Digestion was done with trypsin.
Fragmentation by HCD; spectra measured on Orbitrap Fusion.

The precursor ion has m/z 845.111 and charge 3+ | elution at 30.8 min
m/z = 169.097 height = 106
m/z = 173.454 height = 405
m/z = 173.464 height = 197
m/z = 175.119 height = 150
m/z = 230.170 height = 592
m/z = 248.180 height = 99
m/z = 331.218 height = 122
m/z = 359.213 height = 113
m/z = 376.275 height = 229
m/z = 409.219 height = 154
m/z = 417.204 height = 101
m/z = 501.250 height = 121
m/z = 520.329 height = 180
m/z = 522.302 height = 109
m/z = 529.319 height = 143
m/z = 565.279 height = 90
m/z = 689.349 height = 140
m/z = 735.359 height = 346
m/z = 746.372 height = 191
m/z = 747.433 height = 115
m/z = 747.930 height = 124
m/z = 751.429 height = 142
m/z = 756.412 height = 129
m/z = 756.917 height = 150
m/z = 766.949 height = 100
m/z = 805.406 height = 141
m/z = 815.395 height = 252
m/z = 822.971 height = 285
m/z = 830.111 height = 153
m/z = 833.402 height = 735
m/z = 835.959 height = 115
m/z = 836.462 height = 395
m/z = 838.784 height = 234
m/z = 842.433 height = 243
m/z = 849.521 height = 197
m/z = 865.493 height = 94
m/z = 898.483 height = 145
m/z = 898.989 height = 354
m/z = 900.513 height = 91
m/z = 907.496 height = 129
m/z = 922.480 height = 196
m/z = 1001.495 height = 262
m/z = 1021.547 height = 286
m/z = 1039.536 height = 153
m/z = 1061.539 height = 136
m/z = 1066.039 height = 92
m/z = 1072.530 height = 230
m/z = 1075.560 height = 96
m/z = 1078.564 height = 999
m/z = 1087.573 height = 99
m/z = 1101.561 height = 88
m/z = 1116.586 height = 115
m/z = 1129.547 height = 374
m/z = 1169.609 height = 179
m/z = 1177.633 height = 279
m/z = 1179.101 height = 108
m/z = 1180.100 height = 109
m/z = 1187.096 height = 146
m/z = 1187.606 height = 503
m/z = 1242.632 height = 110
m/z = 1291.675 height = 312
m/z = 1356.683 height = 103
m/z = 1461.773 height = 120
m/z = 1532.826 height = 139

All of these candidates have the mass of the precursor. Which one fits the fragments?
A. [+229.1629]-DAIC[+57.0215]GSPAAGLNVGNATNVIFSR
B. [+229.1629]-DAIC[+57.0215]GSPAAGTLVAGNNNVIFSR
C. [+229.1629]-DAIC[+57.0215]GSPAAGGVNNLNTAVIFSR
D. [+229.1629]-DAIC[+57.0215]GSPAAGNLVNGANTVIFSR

It's A: [+229.1629]-DAIC[+57.0215]GSPAAGLNVGNATNVIFSR. Match counts for b and y ions: 20 for A, 12 for B, 13 for C and 17 for D.

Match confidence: fairly confident
Peaks accounted for:
1078.564  y(10)
833.402  b(6)
230.170  cleaved tag
836.462  y(7)
1129.547  b(10)
1291.675  y(12)
1021.547  y(9)
1177.633  y(11)
1001.495  b(8)
815.395  b(6)-H2O
842.433  y(17)-NH3++
1072.530  b(9)
746.372  b(5)
409.219  y(3)
175.119  y(1)
529.319  b(3)
805.406  a(6)
689.349  b(4)
1532.826  y(15)
1061.539  y(10)-NH3
907.496  y(8)
1461.773  y(14)
1242.632  b(11)
522.302  y(4)
169.097  internal-PA
1356.683  b(12)
1101.561  a(10)